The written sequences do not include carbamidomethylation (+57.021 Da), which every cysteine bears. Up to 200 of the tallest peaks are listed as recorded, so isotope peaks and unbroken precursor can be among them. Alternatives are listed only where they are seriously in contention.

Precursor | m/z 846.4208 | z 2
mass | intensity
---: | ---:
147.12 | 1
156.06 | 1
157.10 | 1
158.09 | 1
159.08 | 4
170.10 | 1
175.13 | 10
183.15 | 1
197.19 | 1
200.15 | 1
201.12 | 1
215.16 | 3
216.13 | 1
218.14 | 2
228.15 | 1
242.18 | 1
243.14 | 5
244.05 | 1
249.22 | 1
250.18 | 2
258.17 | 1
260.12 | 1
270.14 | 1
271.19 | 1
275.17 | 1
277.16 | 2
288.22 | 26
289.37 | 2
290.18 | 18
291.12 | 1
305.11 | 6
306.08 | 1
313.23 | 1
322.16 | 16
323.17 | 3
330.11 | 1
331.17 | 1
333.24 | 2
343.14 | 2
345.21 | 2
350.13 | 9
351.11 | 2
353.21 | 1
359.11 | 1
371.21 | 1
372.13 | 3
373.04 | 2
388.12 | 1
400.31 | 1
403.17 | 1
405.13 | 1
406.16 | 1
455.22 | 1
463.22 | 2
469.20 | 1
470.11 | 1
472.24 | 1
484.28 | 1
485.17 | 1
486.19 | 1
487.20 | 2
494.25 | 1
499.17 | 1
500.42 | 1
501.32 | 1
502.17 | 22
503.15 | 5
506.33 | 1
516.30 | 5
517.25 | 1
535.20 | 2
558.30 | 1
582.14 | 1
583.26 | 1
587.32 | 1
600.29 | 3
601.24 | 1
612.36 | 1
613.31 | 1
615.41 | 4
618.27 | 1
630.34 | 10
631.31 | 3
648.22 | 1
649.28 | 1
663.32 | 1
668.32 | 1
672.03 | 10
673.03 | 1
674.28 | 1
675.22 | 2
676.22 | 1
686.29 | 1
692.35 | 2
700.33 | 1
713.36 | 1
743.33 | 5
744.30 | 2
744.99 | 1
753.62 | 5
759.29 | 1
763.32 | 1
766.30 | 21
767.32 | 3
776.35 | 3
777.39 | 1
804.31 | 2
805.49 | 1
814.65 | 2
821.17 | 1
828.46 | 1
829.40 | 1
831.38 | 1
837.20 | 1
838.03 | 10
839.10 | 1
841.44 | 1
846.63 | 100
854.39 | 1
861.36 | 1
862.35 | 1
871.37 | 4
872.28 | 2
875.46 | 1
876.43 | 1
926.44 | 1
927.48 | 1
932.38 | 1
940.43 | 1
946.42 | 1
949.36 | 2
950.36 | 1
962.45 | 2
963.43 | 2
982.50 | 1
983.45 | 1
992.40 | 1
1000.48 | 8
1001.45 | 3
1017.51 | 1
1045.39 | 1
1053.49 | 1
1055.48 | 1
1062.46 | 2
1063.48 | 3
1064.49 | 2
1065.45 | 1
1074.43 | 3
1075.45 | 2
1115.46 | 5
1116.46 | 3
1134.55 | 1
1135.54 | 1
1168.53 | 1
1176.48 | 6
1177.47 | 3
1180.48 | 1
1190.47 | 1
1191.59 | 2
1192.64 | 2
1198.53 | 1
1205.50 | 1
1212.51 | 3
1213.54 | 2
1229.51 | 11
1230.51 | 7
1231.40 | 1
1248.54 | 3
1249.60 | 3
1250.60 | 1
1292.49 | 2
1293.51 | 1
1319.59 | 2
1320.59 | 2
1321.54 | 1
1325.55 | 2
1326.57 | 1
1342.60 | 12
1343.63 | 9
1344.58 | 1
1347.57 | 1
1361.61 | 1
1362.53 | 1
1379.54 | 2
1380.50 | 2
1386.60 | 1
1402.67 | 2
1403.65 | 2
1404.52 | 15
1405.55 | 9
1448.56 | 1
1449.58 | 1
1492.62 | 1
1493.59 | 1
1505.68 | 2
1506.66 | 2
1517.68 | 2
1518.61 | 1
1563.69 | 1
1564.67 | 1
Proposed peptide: KALSSMGAN[Deamidated]YSSYLAK 40%
Observed mass: 1690.827 Da
Peak labels: 147.12 y1, 183.15 b2-NH3, 218.14 y2, 331.17 y3, 372.13 a4, 400.31 b4, 469.20 b5-H2O, 487.20 b5, 494.25 y4, 600.29 b6-H2O, 601.24 b6-H2O isotope, 618.27 b6, 668.32 y6, 831.38 y7, 861.36 b9, 862.35 b9 isotope, 946.42 y8, 1000.48 y9-NH3, 1001.45 y9-NH3 isotope, 1017.51 y9, 1074.43 y10, 1075.45 y10 isotope, 1180.48 b12-H2O, 1198.53 b12, 1205.50 y11, 1292.49 y12, 1293.51 y12 isotope, 1379.54 y13, 1380.50 y13 isotope, 1492.62 y14, 1493.59 y14 isotope, 1563.69 y15, 1564.67 y15 isotope

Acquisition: The origin of the sample is Homo sapiens. Sample details: material: skeletal muscle biopsy; clinical group: healthy (no neuromuscular disorder); extract: whole tissue protein lysate, tryptic digest. Protease for the digest: trypsin. Fragmentation was carried out by HCD, with Orbitrap Fusion Lumos as the instrument. Fragments were measured at unit resolution, so match them within 0.5 m/z.